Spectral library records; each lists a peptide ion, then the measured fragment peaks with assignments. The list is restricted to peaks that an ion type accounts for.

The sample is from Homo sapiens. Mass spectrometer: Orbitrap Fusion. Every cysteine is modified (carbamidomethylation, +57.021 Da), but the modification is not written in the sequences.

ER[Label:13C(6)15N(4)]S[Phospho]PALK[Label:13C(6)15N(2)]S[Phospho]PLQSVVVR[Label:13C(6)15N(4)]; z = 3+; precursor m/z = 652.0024
976.5773(265) y9-H3PO4
907.5569(442) y8
880.4377(190) b7
862.4277(297) b7-H2O
810.5044(146) y7
782.4612(281) b7-H3PO4
746.4237(66) y13 2+
744.3320(154) b6
726.3198(189) b6-H2O
697.4224(999) y6
680.3967(80) y6-NH3
679.4077(69) y6-H2O
645.9965(155) prec-H2O 3+
631.2452(54) b5
619.3422(264) prec-H3PO4 3+
613.2335(87) b5-H2O
569.3632(437) y5
488.7933(371) y9-H3PO4 2+
482.3319(75) y4
475.2341(54) b8-H3PO4 2+
463.1564(118) b3
454.2826(193) y8 2+
445.1463(84) b3-H2O
383.2633(71) y3
365.1798(129) b3-H3PO4
296.1584(54) b2
185.1264(108) y1
Match confidence: 99%

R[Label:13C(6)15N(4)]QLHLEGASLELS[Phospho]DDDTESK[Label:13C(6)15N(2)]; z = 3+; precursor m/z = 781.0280
1328.5934(129) y12-H3PO4
1244.6581(130) b11
1241.5627(93) y11-H3PO4
1128.4753(295) y10-H3PO4
1002.5302(146) b9
999.4337(563) y9-H3PO4
984.5233(141) b9-H2O
984.3248(111) y8
915.5028(201) b8
886.3535(299) y8-H3PO4
817.3284(108) y7
787.4474(155) b6
702.3033(180) y6
658.4018(205) b5
622.8348(321) b11 2+
587.2762(165) y5
558.3133(88) b10 2+
549.3073(199) b10-H2O 2+
545.3182(618) b4
501.7713(633) b9 2+
492.7661(999) b9-H2O 2+
472.2487(194) y4
458.2548(565) b8 2+
422.7366(747) b7 2+
408.2587(123) b3
394.2256(368) b6 2+
329.7043(145) b5 2+
273.1622(330) b4 2+
242.1584(245) y2
Match confidence: 99%